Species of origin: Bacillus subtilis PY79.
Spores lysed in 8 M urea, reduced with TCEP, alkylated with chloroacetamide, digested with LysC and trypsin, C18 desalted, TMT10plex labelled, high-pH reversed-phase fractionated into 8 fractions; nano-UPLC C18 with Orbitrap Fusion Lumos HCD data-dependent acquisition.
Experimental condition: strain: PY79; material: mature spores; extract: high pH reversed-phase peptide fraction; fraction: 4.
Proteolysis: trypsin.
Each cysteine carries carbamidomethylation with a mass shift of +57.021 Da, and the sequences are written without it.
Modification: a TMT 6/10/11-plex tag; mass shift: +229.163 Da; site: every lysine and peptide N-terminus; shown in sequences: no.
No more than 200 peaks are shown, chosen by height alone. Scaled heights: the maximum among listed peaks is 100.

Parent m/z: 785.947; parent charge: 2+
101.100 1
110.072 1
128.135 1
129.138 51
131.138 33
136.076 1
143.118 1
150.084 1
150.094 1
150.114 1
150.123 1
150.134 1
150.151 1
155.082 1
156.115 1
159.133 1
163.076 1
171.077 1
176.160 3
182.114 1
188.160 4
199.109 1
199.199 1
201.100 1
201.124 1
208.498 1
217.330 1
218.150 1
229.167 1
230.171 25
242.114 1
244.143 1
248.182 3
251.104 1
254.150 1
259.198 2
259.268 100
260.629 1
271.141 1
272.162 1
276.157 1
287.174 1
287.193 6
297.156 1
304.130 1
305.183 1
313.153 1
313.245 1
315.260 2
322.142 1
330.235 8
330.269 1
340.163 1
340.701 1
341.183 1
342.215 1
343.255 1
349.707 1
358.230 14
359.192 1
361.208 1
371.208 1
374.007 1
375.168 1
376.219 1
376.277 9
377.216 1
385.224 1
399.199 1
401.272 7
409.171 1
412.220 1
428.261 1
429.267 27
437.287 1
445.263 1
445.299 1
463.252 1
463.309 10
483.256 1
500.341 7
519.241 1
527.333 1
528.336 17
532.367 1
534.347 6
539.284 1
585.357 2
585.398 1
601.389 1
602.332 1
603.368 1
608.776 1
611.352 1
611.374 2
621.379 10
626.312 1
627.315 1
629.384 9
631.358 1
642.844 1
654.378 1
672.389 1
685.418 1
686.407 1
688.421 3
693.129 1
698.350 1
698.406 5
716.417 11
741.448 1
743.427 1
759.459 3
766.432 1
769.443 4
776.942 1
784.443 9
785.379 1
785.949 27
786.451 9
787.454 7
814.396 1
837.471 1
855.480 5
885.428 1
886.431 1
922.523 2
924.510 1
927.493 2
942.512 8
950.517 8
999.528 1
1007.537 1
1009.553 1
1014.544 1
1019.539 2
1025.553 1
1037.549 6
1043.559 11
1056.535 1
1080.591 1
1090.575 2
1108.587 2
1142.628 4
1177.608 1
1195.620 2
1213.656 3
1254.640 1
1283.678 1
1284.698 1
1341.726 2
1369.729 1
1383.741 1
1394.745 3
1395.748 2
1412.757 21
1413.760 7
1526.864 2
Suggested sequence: GAAVTSAYSASK
Confidence: confident, 99%
Molecular formula: C63[13C]8H117N15[15N]2O22
Monoisotopic mass: 1569.8768 Da
Matched intensity: 64%
Backbone bonds with an ion: 10 of 11
Source protein: Uncharacterized oxidoreductase YoxD (yoxD, P14802)
Location: 148-159
Labelled peaks:
- reporter ion, 129.138
- reporter ion, 131.138
- prec 2+, 785.949
- b3, 429.267
- tag ion, 230.171
- b4, 528.336
- b2, 358.230
- y8, 1043.559
- b6, 716.417
- y4, 621.379
- y2, 463.309
- prec 2+ 13C, 786.451
- y1, 376.277
- b5, 629.384
- a2, 330.235
- b8, 950.517
- y7, 942.512
- a3, 401.272
- a4, 500.341
- b1, 287.193
- y3, 534.347
- b9, 1037.549
- y6, 855.480
- b6-H2O, 698.406
- b7-H2O, 769.443
- y9, 1142.628
- y10, 1213.656
- a6, 688.421
- a8, 922.523
- b9-H2O, 1019.539
- b10-H2O, 1090.575
- b10, 1108.587
- a1, 259.198
- b11, 1195.620
- b5-H2O, 611.374
- y11, 1284.698
- a5, 601.389
- immonium Y, 136.076
- prec-H2O 2+, 776.942
- a9, 1009.553
- y8-H2O, 1025.553
- reporter ion, 128.135
- y4-H2O, 603.368
- y2-H2O, 445.299
- y7-H2O, 924.510
- a10, 1080.591
- b11-H2O, 1177.608
- y5-H2O, 766.432
- internal SAY-H2O, 304.130
- y6-H2O, 837.471
- internal AVTS, 359.192
- internal YS, 251.104
- internal VT, 201.124
- internal AVT, 272.162
- internal SAYS, 409.171
- internal SAY, 322.142
- internal AVT-H2O, 254.150